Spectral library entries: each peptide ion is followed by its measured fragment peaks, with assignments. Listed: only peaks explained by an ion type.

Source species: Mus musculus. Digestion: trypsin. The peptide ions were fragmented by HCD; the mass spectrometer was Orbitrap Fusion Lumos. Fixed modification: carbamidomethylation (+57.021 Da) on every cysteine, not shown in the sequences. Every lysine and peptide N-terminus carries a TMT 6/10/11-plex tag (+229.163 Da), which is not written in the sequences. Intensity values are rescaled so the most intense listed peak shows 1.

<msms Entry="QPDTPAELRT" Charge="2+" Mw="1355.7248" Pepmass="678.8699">
<productMz>169.0972 201.0869 230.1701 259.1402 298.1398 314.1352 330.2339 358.2290 389.2509 399.1878 411.2238 570.3085 619.3406 653.3458 669.3563 671.3566 686.3829 769.4195 787.4305 811.4495 839.4451 902.4573 940.4937 951.4543 968.4876 981.5013 982.4828 999.5096 1081.5698</productMz>
<int>0.04 0.04 0.69 0.07 0.15 0.04 0.56 0.89 0.46 0.04 0.06 0.61 0.07 0.05 0.08 0.33 0.45 0.05 1.00 0.07 0.17 0.07 0.09 0.12 0.46 0.06 0.08 0.99 0.04</int>
<label>"int. PA" "int. AE" "intact tag" "y2-NH3" "int. PAE" "int. PDT" "a1" "b1" "y3" "int. TPAE" "int. PAEL" "b3" "b9 2+" "b4-H2O" "y6-NH3" "b4" "y6" "y7-H2O" "y7" "a6" "b6" "y8" "a7" "b7-NH3" "b7" "y9-H2O" "y9-NH3" "y9" "b8"</label>
</msms>
Confidence: 99%

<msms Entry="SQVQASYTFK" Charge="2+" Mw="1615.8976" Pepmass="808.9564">
<productMz>120.0807 136.0756 230.1700 289.2073 317.2023 376.2758 417.2660 427.2501 445.2611 516.3346 523.3443 544.3294 624.3919 644.3929 672.3879 715.4297 743.4250 787.4554 799.9510 800.4437 802.4627 812.4463 830.4573 874.4871 945.5236 965.5247 975.5101 993.5199 1055.5729 1056.5562 1066.5753 1073.5820 1076.5596 1094.5668 1172.6519 1223.6259 1241.6354 1300.7095</productMz>
<int>0.05 0.14 1.00 0.14 0.41 0.53 0.22 0.11 0.78 0.35 0.36 0.49 0.34 0.17 0.76 0.10 0.44 0.33 0.12 0.14 0.07 0.11 0.47 0.54 0.49 0.17 0.15 0.22 0.06 0.15 0.05 0.43 0.08 0.28 0.25 0.09 0.08 0.12</int>
<label>"F immonium" "Y immonium" "intact tag" "a1" "b1" "y1" "a2" "b2-H2O" "b2" "a3" "y2" "b3" "y3" "a4" "b4" "a5" "b5" "y4" "parent-H2O 2+" "parent-NH3 2+" "a6" "b6-H2O" "b6" "y5" "y6" "a7" "b7-H2O" "b7" "y7-H2O" "y7-NH3" "a8" "y7" "b8-H2O" "b8" "y8" "b9-H2O" "b9" "y9"</label>
</msms>
Confidence: 99%

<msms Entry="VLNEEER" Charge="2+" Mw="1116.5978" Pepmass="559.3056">
<productMz>158.0925 175.1190 228.1343 230.1702 241.0819 244.0927 259.0929 286.1511 287.1352 301.2439 304.1618 329.2389 357.1773 414.3281 433.2043 442.3230 528.3716 550.3018 550.7932 556.3660 562.2466 657.4133 659.2637 676.2898 685.4083 772.3461 786.4556 789.3737 797.4242 814.4505 915.4983 943.4921</productMz>
<int>0.19 0.91 0.05 0.93 0.07 0.07 0.04 0.05 0.14 0.41 1.00 0.64 0.07 0.04 0.29 0.39 0.07 0.06 0.11 0.60 0.11 0.32 0.14 0.20 0.92 0.06 0.35 0.70 0.07 1.00 0.16 0.27</int>
<label>"y1-NH3" "y1" "int. LN" "intact tag" "int. EE-H2O" "int. NE" "int. EE" "y2-H2O" "y2-NH3" "a1" "y2" "b1" "int. LNE" "a2" "y3" "b2" "a3" "parent-H2O 2+" "parent-NH3 2+" "b3" "y4" "a4" "y5-NH3" "y5" "b4" "y6-NH3" "a5" "y6" "b5-NH3" "b5" "a6" "b6"</label>
</msms>
Confidence: 99%

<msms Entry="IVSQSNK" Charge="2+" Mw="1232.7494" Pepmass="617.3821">
<productMz>230.1701 315.2594 343.2544 376.2757 414.3278 442.3230 490.3191 529.3544 577.3510 608.8696 629.4189 639.4014 657.4135 705.4092 744.4451 774.4323 792.4414 858.4870 891.5099</productMz>
<int>1.00 0.36 0.55 0.31 0.04 0.25 0.14 0.14 0.31 0.14 0.07 0.05 0.17 0.15 0.12 0.05 0.65 0.11 0.69</int>
<label>"intact tag" "a1" "b1" "y1" "a2" "b2" "y2" "b3" "y3" "parent-NH3 2+" "a4" "b4-H2O" "b4" "y4" "b5" "y5-H2O" "y5" "b6" "y6"</label>
</msms>
Confidence: 99%